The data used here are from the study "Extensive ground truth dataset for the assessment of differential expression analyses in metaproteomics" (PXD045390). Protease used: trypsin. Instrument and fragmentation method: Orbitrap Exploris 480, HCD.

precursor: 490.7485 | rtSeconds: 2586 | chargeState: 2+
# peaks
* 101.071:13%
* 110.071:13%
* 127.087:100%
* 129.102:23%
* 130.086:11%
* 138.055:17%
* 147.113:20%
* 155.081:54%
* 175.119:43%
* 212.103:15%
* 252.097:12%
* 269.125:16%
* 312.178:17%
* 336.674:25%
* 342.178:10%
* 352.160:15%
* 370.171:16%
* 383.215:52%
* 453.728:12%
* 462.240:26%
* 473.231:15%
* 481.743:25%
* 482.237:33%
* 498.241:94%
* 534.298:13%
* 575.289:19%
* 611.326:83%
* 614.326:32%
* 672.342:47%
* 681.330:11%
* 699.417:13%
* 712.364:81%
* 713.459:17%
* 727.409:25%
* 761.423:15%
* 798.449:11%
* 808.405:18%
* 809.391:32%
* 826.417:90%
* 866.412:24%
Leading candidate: GPNTLDAHR (almost certain, 99%)
Chemical formula: C40H65N15O14
Monoisotopic mass: 979.4835 Da
Matched intensity: 64%
Bonds covered: 8 of 8
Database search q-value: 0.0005
Cleavage: one end was not made by the enzyme
Order not fixed by the main ion series: none
What each peak is: 175.12 (y1 +R), 312.18 (y2 +H), 383.22 (y3 +A), 498.24 (y4 +D), 611.33 (y5 +L), 826.42 (y7 +NT), 462.24 (y8++ +P), 155.08 (b2 +GP), 269.13 (b3 +N), 370.17 (b4 +T), 808.41 (y7-H2O), 809.39 (y7-NH3), 453.73 (y8-NH3++), 252.10 (b3-NH3), 352.16 (b4-H2O), 127.09 (a2), 342.18 (a4), 481.74 (precursor-H2O++), 482.24 (precursor-NH3++), 212.10 (internal PN), 110.07 (imm H)